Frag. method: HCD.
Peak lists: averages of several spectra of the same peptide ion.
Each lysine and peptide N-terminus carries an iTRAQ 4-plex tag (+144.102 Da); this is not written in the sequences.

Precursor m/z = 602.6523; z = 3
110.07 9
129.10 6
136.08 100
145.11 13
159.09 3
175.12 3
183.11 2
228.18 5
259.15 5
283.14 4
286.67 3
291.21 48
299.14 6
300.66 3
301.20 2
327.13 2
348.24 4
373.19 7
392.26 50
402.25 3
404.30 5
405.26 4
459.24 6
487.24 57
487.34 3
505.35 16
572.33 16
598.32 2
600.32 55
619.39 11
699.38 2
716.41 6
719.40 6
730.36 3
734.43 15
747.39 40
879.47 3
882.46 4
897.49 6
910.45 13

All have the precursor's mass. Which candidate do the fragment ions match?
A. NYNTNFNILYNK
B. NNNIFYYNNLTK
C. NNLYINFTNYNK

B fits best.

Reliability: 99%
Identified fragments:
y1 291.21
y2 392.26
y3 505.35
y4 619.39
b1 259.15
b2 373.19
b3 487.24
b4 600.32
b5 747.39
b6 910.45
y3-H2O 487.34
y5-NH3 716.41
y6-NH3 879.47
b5-NH3 730.36
a3 459.24
a4 572.33
a5 719.40
a6 882.46
internal YY-CO 299.14
internal YY 327.13
immonium Y 136.08
whole tag 145.11